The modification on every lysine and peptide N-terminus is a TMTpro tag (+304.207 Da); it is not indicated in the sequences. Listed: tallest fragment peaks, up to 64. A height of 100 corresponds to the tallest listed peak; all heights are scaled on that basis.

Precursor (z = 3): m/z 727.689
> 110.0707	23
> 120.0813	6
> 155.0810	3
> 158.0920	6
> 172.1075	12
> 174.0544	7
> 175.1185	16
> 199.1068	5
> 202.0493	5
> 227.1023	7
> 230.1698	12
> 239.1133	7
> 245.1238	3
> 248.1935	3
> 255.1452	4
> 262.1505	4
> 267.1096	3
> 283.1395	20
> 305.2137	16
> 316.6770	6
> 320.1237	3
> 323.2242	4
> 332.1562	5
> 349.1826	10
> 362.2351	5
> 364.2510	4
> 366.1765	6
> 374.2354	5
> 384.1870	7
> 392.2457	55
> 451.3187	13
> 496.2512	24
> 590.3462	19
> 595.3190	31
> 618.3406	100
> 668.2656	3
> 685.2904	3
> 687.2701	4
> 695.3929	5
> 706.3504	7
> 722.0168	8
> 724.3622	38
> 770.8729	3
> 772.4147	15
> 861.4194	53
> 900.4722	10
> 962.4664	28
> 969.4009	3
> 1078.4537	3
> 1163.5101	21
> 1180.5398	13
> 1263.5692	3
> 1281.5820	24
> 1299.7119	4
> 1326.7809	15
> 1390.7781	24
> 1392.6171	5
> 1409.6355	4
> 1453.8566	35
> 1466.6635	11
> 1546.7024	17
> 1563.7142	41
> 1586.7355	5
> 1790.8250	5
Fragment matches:
y1 +R 175.1185
y2 +S 262.1505
y3 +S 349.1826
y4 +F 496.2512
y5 +V 595.3190
y6 +E 724.3622
y7 +H 861.4194
y8 +T 962.4664
y9 +W[+31.9898] 1180.5398
y10 +T 1281.5820
y11 +Q 1409.6355
y12 +G 1466.6635
y13 +P 1563.7142
b1 +S 392.2457
b3 +PE 618.3406
b5 +PG 772.4147
b6 +Q 900.4722
b11 1586.7355
y1-NH3 158.0920
y2-NH3 245.1238
y3-NH3 332.1562
y6-H2O 706.3504
y9-NH3 1163.5101
y10-H2O 1263.5692
y11-NH3 1392.6171
y13-NH3 1546.7024
a1 364.2510
a3 590.3462
p-NH3+++ 722.0168
internal PG 155.0810
internal PE-CO 199.1068
internal PE 227.1023
internal TH 239.1133
internal HE 267.1096
internal PGQ 283.1395
internal TW[+31.9898] 320.1237
internal HEV 366.1765
internal PGQT 384.1870
Imm-H 110.0707
Imm-F 120.0813
tag ion 305.2137
Sequence: SPEPGQTW[+31.9898]THEVFSSR (prob. 90%)
Mods: dioxidation on W8
Calculated mass: 2180.0459 Da
Share of listed intensity explained: 79%
Bonds covered: 14 of 15
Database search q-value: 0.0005
Protein match: AHNAK nucleoprotein (Ahnak, E9Q616)
Position in protein: 94-109
Order not shown by the fragments: P2-E3

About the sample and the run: Biological source: Mus musculus. Digest: trypsin. Measurements were performed with Orbitrap Fusion Lumos as the instrument.